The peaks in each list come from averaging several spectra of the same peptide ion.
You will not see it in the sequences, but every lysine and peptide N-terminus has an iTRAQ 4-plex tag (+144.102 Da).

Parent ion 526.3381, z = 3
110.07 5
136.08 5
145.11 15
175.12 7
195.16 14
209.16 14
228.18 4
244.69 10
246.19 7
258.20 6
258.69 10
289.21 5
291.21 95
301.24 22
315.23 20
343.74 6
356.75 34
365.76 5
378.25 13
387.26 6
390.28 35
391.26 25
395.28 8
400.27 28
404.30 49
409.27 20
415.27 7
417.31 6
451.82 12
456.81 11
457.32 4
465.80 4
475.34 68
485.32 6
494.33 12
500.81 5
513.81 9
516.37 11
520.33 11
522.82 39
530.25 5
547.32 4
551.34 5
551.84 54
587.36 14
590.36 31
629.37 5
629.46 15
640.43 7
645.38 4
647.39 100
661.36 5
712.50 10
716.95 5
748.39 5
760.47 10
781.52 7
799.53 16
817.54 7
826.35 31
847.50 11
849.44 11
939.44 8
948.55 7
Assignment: KVLTSLGDAIK 99%
Mods: only the fixed ones
Chemical formula: C63[13C]9H129N16[15N]3O19
Monoisotopic mass: 1575.9925 Da
Explained intensity: 67%
Backbone bonds with an ion: 10 of 10
Order taken from the database: none
Interpreted peaks: y1 (291.21) | y2 (404.30) | y3 (475.34) | y4 (590.36) | y5 (647.39) | y6 (760.47) | y7 (847.50) | y8 (948.55) | b1 (417.31) | b1^2 (209.16) | b2 (516.37) | b2^2 (258.69) | b3 (629.46) | b3^2 (315.23) | b4^2 (365.76) | b5 (817.54) | b5^2 (409.27) | b7^2 (494.33) | b8^2 (551.84) | b9^2 (587.36) | y3-H2O (457.32) | y5-H2O (629.37) | b4-H2O (712.50) | b4-H2O^2 (356.75) | b5-H2O (799.53) | b5-H2O^2 (400.27) | b6-H2O^2 (456.81) | b7-H2O^2 (485.32) | parent-H2O^3 (520.33) | whole tag (145.11)

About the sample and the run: The sample was sourced from Plasmodium falciparum. Peptide fragmentation: HCD.